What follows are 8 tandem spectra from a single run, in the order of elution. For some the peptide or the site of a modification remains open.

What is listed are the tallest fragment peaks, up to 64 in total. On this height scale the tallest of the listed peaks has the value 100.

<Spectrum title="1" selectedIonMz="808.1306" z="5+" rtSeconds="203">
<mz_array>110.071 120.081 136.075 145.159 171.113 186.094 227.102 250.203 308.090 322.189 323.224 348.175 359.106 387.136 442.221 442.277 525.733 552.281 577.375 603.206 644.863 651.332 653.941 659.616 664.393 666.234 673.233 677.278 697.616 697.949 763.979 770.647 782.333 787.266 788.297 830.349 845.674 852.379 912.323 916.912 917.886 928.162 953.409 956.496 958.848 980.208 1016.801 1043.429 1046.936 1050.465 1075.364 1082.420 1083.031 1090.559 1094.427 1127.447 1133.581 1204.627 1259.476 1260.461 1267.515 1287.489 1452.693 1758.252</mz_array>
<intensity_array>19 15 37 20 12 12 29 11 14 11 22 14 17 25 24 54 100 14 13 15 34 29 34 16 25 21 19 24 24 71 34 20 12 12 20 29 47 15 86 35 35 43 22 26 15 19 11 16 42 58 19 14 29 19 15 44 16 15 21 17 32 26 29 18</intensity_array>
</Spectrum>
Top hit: [+304.2071]-HFVC[+57.0215]DHDRDC[+57.0215]ADGSDESPEC[+57.0215]EYPTC[+57.0215]GPSEFR as its M+1 isotope
Estimated confidence: 90%
Matched peaks: 110.071 imm. H, 120.081 imm. F, 136.075 imm. Y, 322.189 y2, 387.136 PEC[+57.0215] internal, 442.277 b1, 525.733 y9^2+, 659.616 b14^3+, 697.949 b15^3+, 852.379 y7, 953.409 y8, 1050.465 y9, 1267.515 b19^2+

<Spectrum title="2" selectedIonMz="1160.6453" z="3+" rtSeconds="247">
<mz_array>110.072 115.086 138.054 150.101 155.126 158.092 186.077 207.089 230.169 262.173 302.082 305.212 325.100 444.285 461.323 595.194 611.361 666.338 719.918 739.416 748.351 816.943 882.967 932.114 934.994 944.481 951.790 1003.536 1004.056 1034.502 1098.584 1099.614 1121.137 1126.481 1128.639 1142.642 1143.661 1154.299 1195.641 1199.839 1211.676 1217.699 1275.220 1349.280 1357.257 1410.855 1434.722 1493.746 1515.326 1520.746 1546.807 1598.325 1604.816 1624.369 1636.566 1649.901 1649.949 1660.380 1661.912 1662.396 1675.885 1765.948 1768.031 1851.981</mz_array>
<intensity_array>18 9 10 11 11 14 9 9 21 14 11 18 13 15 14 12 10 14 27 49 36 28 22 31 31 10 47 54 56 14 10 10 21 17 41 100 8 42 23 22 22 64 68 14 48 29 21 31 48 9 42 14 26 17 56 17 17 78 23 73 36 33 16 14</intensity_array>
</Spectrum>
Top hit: [+304.2071]-RPMGQMK[+304.2071]PDDSK[+304.2071]PPVYGAC[+57.0215]K[+304.2071] as its M+1 isotope
Estimated confidence: 70%
Matched peaks: 305.212 intact tag, 461.323 b1, 611.361 y2, 739.416 y4, 816.943 b9-17^2+, 882.967 b10^2+, 1098.584 y7, 1142.642 b12^2+, 1154.299 p-18^3+, 1195.641 y8, 1649.901 b9, 1851.981 b11

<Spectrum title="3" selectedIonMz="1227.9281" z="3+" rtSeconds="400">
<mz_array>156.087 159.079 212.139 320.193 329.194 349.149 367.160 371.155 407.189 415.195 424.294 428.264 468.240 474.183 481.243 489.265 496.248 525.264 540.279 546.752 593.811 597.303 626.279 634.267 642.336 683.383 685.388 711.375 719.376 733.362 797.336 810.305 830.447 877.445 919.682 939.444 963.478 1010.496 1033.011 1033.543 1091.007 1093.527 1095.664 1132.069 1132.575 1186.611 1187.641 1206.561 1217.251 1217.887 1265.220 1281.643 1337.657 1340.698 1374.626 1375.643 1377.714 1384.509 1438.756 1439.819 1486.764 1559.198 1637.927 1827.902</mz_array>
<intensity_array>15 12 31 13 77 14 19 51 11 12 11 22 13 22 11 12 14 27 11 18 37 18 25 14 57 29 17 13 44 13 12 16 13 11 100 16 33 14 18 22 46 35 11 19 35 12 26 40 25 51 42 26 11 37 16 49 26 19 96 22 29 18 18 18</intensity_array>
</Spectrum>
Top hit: [+304.2071]-DSPETEENPAPEPRSATEPGPPGYSVSPAVPGR as its M+3 isotope
Estimated confidence: 45%
Other possibilities: [+304.2071]-DSPETEEN[+0.9840]PAPEPRSATEPGPPGYSVSPAVPGR as its M+2 isotope, 40%
Matched peaks, assuming the first: 329.194 y3, 407.189 GYSV internal, 415.195 PPGY internal, 428.264 y4, 474.183 TEEN internal, 489.265 b2-18, 593.811 y12^2+, 642.336 y13^2+, 683.383 y7, 719.376 y15^2+, 733.362 b4, 963.478 b6, 1186.611 y12, 1206.561 b8, 1340.698 y14, 1374.626 b10

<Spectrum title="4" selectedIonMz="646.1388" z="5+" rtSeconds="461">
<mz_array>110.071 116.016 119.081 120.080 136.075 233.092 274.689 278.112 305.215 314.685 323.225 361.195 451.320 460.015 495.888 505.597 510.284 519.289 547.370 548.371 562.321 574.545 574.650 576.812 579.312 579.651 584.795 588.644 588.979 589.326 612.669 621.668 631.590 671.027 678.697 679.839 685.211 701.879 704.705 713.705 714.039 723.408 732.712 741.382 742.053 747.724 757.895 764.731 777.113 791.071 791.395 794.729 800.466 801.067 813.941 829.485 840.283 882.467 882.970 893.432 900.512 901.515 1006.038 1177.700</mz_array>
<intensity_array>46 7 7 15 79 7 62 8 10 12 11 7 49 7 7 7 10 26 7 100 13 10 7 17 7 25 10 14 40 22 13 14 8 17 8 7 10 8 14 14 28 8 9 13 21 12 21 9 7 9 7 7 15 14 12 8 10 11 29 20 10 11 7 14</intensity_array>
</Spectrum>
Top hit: [+304.2071]-VFTFTHNPHQLHVFETC[+57.0215]YNPK[+304.2071] as its M+2 isotope
Estimated confidence: 65%
Matched peaks: 110.071 imm. H, 120.080 imm. F, 136.075 imm. Y, 274.689 y2^2+, 278.112 YN internal, 305.215 intact tag, 451.320 y1, 510.284 b6-18^2+, 519.289 b6^2+, 548.371 y2, 588.644 b12^3+, 588.979 b12^3+ M+1, 621.668 b13^3+, 713.705 b15^3+, 714.039 b15^3+ M+1, 813.941 b11^2+, 882.467 b12^2+, 882.970 b12^2+ M+1, 900.512 b5, 901.515 b5 M+1

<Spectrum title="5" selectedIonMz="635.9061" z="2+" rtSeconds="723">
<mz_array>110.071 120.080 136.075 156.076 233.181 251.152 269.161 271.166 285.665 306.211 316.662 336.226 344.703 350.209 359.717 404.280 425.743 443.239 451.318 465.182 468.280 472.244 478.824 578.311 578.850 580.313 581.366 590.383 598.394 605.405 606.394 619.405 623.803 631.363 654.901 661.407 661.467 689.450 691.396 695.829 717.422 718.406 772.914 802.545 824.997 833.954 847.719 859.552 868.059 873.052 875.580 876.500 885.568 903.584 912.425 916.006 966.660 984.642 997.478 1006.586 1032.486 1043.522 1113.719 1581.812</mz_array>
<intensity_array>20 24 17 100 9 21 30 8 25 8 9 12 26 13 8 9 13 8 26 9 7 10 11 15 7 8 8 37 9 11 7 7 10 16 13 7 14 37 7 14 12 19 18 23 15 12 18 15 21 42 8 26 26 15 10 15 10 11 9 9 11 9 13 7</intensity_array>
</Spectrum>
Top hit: [+304.2071]-VVSVLTVLH
Estimated confidence: 99%
Matched peaks: 110.071 imm. H, 156.076 y1, 251.152 y2-18, 269.161 y2, 404.280 b1, 590.383 b3, 689.450 b4, 802.545 b5, 885.568 b6-18, 903.584 b6, 984.642 b7-18

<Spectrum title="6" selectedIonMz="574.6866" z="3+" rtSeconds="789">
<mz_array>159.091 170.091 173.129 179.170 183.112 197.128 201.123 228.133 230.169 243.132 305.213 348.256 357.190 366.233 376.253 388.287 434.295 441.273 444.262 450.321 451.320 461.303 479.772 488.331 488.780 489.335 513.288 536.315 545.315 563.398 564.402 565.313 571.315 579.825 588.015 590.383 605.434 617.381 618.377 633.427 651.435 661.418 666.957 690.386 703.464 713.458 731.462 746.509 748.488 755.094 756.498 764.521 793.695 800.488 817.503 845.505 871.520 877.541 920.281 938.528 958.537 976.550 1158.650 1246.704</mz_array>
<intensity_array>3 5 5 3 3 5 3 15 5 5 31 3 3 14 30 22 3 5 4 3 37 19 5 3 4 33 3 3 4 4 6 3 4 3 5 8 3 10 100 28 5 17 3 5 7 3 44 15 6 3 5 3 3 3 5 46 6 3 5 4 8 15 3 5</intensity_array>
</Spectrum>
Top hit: [+304.2071]-ALELNMLS[-18.0106]LK[+304.2071]
Estimated confidence: 85%
Matched peaks: 183.112 LS[-18.0106] internal, 228.133 LN internal, 243.132 LE internal, 305.213 intact tag, 348.256 a1, 376.253 b1, 434.295 y1-17, 451.320 y1, 489.335 b2, 564.402 y2, 590.383 a3, 618.377 b3, 633.427 y3, 703.464 a4, 713.458 b4-18, 731.462 b4, 746.509 y4, 845.505 b5, 877.541 y5, 958.537 b6-18, 976.550 b6, 1158.650 b8

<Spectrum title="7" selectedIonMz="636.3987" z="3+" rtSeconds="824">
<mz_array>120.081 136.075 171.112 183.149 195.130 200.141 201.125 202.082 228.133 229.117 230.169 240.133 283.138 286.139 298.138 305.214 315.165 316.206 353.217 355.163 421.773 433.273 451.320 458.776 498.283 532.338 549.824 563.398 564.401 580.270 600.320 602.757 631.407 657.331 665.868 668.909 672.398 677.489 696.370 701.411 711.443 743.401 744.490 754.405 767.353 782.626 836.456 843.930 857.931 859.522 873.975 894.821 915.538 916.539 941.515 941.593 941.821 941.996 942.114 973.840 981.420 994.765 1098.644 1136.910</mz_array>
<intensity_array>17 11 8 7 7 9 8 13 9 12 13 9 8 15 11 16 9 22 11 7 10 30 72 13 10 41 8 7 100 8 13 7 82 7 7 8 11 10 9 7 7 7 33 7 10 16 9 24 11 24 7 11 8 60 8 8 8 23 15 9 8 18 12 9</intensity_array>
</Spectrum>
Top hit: [+304.2071]-QVVLDGLSNILK[+304.2071]
Estimated confidence: 99%
Matched peaks: 171.112 GL internal, 201.125 LS internal, 202.082 SN internal, 228.133 NI internal, 229.117 LD internal, 286.139 LDG internal, 305.214 intact tag, 315.165 LSN internal, 433.273 b1, 451.320 y1, 532.338 b2, 564.401 y2, 631.407 b3, 677.489 y3, 744.490 b4, 859.522 b5, 916.539 b6, 1098.644 b8-18

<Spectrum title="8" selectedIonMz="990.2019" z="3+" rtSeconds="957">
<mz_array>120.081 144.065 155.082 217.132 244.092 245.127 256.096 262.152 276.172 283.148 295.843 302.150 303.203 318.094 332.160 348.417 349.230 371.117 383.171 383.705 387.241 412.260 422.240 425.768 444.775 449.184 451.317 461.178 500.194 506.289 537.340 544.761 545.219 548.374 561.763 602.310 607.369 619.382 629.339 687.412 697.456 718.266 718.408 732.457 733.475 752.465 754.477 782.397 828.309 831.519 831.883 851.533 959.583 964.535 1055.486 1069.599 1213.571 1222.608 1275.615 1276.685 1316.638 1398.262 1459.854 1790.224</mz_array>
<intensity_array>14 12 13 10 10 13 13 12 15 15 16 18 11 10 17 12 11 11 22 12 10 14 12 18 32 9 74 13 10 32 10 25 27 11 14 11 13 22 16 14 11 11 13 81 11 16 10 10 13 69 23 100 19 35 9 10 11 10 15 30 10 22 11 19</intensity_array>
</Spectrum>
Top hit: [+304.2071]-SNIIVGADSDPFSSFYLPGFVK[+304.2071]
Estimated confidence: 90%
Matched peaks: 120.081 imm. F, 244.092 GAD internal, 302.150 PGF internal, 318.094 DSD internal, 332.160 PFS internal, 349.230 y3^2+, 451.317 y1, 506.289 b2, 619.382 b3, 697.456 y3, 732.457 b4, 754.477 y4, 831.519 b5, 851.533 y5, 959.583 b7, 1276.685 b10

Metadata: The analysed material came from Homo sapiens. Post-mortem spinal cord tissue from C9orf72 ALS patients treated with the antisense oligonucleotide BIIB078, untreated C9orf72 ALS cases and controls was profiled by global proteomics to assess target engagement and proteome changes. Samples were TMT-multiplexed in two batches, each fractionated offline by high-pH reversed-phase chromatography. Recorded for this sample: run type: fraction series; material: spinal cord tissue; extract: high-pH reversed-phase peptide fraction; fraction: 28. The digestion used trypsin. Fragmentation by HCD; spectra measured on Orbitrap Astral.